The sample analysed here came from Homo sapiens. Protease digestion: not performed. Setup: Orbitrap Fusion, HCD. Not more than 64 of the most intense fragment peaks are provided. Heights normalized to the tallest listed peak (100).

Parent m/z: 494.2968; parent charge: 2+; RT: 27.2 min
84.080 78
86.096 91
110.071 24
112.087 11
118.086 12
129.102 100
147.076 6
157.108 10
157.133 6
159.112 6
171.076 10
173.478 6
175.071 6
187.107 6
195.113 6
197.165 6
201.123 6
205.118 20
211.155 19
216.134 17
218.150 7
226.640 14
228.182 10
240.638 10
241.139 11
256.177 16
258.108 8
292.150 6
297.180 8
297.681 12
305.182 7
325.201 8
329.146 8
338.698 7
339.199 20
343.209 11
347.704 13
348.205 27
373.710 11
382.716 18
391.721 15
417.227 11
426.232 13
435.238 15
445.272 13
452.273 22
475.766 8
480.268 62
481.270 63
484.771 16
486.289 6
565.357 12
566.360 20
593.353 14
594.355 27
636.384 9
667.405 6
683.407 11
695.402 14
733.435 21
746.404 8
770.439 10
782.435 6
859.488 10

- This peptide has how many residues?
  It contains 9 residues.

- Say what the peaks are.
  86.10: L/I immonium, 84.08: K-NH3 immonium, 373.71: y7++, 241.14: b4-H2O++, 683.41: b6+, 859.49: y8+, 770.44: b7+, 329.15: internal QEA, 746.40: y7+, 218.15: y2+, 305.18: y3+, 201.12: y2-NH3+

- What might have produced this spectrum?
  KLQEALSKA
Certainty: 98%

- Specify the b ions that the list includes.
  b6 and b7.

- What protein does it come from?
  Selenocysteine insertion sequence-binding protein 2-like (SECISBP2L, Q93073), residues 471 to 479.